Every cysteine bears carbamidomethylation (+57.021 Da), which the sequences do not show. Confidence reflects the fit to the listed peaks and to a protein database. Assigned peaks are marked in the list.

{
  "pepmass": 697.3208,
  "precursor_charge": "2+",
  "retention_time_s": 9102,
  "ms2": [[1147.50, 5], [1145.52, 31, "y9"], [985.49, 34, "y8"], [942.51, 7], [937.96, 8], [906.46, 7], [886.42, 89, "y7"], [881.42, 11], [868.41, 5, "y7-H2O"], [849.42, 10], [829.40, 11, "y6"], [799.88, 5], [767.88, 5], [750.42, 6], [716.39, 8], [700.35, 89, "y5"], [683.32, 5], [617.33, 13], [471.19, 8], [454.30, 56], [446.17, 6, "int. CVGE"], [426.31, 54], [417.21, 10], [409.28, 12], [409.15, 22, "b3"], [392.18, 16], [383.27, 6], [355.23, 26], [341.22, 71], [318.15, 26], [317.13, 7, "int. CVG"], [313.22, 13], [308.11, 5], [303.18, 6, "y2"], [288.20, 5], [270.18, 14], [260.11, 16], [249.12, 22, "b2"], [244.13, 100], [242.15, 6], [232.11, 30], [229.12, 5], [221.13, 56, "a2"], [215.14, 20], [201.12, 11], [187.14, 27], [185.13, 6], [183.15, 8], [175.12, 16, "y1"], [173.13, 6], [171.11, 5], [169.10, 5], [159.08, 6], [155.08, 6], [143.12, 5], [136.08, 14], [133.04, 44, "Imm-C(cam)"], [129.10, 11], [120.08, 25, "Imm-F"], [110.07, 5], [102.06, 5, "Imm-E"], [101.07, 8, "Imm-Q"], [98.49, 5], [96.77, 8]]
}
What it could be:
#1 TFCVGEPWNQR | secure
PTMs: only the fixed ones; Molecular formula: C61H88N18O18S; Theoretical neutral mass: 1392.6245 Da; Matched intensity: 40%; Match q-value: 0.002; Specificity: one end was not made by the enzyme; Order not fixed by the main ion series: T1-F2, P7-N9

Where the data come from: Proteins were proteolysed with trypsin. Spectra were recorded on Q Exactive using HCD fragmentation.